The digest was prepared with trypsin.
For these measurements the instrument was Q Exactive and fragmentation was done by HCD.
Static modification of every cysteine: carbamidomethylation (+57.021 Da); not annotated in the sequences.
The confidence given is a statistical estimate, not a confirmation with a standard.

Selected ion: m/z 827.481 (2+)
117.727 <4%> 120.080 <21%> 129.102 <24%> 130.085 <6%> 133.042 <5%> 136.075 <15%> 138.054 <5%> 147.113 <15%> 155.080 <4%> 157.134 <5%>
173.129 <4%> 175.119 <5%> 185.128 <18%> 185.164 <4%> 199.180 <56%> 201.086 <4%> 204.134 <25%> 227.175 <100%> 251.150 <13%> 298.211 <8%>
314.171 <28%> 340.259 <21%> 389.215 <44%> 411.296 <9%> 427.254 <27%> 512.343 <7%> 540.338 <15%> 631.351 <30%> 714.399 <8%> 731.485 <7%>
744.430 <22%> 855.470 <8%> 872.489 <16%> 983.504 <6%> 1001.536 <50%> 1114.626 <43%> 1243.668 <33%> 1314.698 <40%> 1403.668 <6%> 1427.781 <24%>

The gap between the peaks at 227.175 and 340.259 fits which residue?
The gap comes to 113.084. The residue that fits is leucine or isoleucine (L/I), residue mass 113.084.

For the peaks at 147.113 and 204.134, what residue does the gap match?
The match is glycine (G): gap 57.021, residue mass 57.021.

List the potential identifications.
* ILLAELEQLK(+114.04)GQGK 99%

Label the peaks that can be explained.
147.113 (y1) | 204.134 (y2) | 389.215 (y4) | 631.351 (y5) | 744.430 (y6) | 872.489 (y7) | 1001.536 (y8) | 1114.626 (y9) | 1243.668 (y10) | 1314.698 (y11) | 1427.781 (y12) | 714.399 (y12(2+)) | 227.175 (b2) | 340.259 (b3) | 411.296 (b4) | 540.338 (b5) | 129.102 (y1-18) | 130.085 (y1-17) | 855.470 (y7-17) | 199.180 (a2) | 512.343 (a5) | 157.134 (int. LA-28) | 185.128 (int. LA) | 201.086 (int. AE) | 298.211 (int. LLA) | 314.171 (int. LAE) | 427.254 (int. LLAE)

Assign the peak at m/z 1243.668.
m/z 1243.668 corresponds to y10, i.e. the last 10 residues (ELEQLKGQGK), charge 1+.

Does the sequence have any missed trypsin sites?
It has none.